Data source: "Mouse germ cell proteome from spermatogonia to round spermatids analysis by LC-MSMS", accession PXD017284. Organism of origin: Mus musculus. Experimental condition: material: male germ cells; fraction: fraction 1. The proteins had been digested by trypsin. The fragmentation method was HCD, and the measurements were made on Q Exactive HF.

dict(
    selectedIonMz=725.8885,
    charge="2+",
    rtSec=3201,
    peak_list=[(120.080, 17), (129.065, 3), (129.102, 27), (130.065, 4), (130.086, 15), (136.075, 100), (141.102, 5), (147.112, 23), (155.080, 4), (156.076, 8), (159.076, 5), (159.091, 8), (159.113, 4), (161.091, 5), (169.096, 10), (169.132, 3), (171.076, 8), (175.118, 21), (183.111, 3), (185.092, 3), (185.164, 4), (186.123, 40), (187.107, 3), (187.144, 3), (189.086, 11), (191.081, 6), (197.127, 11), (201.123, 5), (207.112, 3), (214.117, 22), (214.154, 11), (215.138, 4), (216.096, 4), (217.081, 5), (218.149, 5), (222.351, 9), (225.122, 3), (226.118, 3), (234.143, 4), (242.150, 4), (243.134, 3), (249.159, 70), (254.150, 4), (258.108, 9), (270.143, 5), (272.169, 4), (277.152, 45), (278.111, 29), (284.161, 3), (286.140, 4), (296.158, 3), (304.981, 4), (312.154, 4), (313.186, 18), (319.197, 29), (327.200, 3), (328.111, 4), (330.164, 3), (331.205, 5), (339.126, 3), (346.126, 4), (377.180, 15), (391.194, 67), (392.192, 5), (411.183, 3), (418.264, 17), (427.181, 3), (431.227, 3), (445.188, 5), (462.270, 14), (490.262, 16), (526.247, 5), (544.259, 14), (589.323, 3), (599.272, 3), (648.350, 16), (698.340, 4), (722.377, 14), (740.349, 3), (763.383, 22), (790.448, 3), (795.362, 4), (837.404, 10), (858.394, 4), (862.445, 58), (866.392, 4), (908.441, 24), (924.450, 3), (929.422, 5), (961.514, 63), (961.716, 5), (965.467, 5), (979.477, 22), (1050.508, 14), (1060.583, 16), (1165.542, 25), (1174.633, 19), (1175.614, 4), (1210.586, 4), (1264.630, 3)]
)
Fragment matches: y1 at 147.112; y2 at 218.149; y3 at 319.197; y4 at 418.264; y6 at 648.350; y7 at 763.383; y8 at 862.445; y9 at 961.514; y10 at 1060.583; y11 at 1174.633; b2 at 277.152; b3 at 391.194; b4 at 490.262; b5 at 589.323; y1-18 at 129.102; y1-17 at 130.086; y2-17 at 201.123; a2 at 249.159; a4 at 462.270; int. NV-28 at 186.123; int. NV at 214.117; int. DT at 217.081; int. YN at 278.111; int. TEV-18 at 312.154; int. NVV at 313.186; int. TEV at 330.164; int. YNV at 377.180; int. VDTE at 445.188; Imm-Y at 136.075
Plausible peptides:
- LYNVVVDTEVTAK: 99%
Modifications: none
Precursor mass error: -6.2 ppm
Cleavages seen: 10 of 12
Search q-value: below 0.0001
From protein: Structural maintenance of chromosomes protein 2 (Smc2, Q8CG48)
Precursor neutral mass: 1449.762 Da
Stretches of unproven order: L1-Y2, T8-E9
Looks chimeric with: TSVDAAADYVEGVR (2+), giving y1 at 175.118; b2 at 189.086; y3 at 331.205; y6 at 722.377; y7 at 837.404; y8 at 908.441; y9 at 979.477; y11 at 1165.542